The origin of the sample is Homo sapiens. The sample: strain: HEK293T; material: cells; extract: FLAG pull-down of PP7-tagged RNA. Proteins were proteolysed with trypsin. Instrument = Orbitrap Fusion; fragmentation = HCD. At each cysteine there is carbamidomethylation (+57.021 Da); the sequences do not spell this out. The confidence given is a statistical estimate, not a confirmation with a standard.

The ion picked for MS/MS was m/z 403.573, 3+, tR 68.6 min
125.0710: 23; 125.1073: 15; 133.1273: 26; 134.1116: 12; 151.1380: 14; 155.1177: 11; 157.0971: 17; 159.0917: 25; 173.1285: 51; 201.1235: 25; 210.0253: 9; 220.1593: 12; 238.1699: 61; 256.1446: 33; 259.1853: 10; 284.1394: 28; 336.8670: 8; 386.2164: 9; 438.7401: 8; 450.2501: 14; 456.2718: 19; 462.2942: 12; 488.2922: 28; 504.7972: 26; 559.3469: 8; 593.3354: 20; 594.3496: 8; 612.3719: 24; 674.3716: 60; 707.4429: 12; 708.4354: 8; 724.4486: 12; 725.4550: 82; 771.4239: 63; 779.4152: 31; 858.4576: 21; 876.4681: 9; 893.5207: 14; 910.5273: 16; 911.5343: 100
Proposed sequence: LSPWIR(+6)PDSK(+4) (confident, 99%)
Calculated monoisotopic mass: 1207.6958 Da
Observed mass: 1207.697 Da
Marked peaks: {"133.13": "y_1-H2O", "134.11": "y_1-NH3", "151.14": "y_1", "159.09": "imm(W)", "173.13": "a_2", "201.12": "b_2", "220.16": "y_2-H2O", "238.17": "y_2", "256.14": "int PW-CO", "284.14": "int PW", "336.87": "y_8+++", "450.25": "y_4", "456.27": "y_7++", "462.29": "int WIR(+6)", "488.29": "int IR(+6)PD", "504.80": "y_8++", "559.35": "int PWIR(+6)", "612.37": "y_5", "707.44": "y_6-H2O", "708.44": "y_6-NH3", "725.46": "y_6", "771.42": "int PWIR(+6)PD", "893.52": "y_7-H2O", "911.53": "y_7"}